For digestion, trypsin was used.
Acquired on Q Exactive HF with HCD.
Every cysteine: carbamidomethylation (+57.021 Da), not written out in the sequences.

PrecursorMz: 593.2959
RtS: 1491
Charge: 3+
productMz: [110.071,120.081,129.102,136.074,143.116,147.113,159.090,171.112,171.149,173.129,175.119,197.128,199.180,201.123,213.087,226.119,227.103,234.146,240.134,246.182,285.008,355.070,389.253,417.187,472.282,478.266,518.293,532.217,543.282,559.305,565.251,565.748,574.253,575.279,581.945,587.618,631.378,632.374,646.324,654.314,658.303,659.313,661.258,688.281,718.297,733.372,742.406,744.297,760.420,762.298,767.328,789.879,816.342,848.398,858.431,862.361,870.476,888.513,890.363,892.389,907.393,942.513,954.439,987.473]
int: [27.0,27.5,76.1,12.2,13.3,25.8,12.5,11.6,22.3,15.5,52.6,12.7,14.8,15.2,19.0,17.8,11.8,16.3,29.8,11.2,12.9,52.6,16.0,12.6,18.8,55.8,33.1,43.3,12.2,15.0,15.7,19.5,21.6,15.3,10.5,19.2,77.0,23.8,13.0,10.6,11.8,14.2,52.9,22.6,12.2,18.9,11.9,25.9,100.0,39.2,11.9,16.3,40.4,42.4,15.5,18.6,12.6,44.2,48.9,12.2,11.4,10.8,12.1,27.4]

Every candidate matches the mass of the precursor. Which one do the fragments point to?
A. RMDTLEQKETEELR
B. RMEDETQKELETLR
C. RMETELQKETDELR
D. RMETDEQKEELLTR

B.

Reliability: secure
Assignments:
| m/z | ion |
|---|---|
| 175.119 | y1 |
| 389.253 | y3 |
| 518.293 | y4 |
| 631.378 | y5 |
| 760.420 | y6 |
| 888.513 | y7 |
| 559.305 | y9^2 |
| 417.187 | b3 |
| 532.217 | b4 |
| 661.258 | b5 |
| 762.298 | b6 |
| 890.363 | b7 |
| 574.253 | b9^2 |
| 742.406 | y6-H2O |
| 744.297 | b6-H2O |
| 565.251 | b9-H2O^2 |
| 565.748 | b9-NH3^2 |
| 587.618 | p-NH3^3 |